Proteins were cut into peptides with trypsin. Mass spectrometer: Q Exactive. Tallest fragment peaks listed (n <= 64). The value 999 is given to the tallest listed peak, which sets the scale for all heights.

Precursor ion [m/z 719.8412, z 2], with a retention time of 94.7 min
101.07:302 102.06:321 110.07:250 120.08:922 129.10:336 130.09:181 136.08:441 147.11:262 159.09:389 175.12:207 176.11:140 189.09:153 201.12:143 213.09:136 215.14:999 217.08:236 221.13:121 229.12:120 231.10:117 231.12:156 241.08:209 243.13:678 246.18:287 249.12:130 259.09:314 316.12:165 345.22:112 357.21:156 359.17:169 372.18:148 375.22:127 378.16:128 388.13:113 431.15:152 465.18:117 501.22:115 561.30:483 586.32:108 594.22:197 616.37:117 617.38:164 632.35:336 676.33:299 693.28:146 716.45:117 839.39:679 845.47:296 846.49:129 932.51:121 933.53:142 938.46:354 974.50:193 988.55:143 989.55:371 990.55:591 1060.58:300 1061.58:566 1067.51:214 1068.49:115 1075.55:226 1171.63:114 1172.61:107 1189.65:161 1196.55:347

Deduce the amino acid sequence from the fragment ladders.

The neutral mass is 1437.668 Da for the 2+ precursor at m/z 719.8412.

The y ladder begins at 19.018 (water plus a proton) and is read from the C-terminus:
y1 147.11: +128.09 = K
y2 246.18: +99.07 = V
y3 375.22: +129.04 = E
y4 561.30: +186.08 = W
y5 676.33: +115.03 = D
y6 839.39: +163.06 = Y
y7 938.46: +99.07 = V
y8 1067.51: +129.05 = E
y9 1196.55: +129.04 = E
The gap from the last y ion to the whole peptide (MH+) is 242.13, which corresponds to a gap consistent with E + L/I, or K + N

The b-ion series, read from the N-terminus, with a start of 1.007 (one proton):
b2 243.13: +242.12 = a gap consistent with E + L/I, or K + N
b3 372.18: +129.05 = E
b4 501.22: +129.04 = E

These singly charged ions give only part of the sequence: [242.12]EEVYDWEVK.

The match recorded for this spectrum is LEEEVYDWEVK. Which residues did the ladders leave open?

LE accounts for the 242.12 gap (calc. 242.127).
The whole peptide comes to 1437.666 Da, against 1437.668 measured.

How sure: very high
Ions assigned:
102.06 → immonium E
129.10 → y1-H2O
130.09 → y1-NH3
136.08 → immonium Y
147.11 → y1
159.09 → immonium W
215.14 → a2
243.13 → b2
246.18 → y2
357.21 → y3-H2O
372.18 → b3
375.22 → y3
378.16 → VYD internal
388.13 → EEE internal
431.15 → DWE internal
465.18 → YDW internal
501.22 → b4
561.30 → y4
594.22 → YDWE internal
676.33 → y5
839.39 → y6
938.46 → y7
1067.51 → y8
1196.55 → y9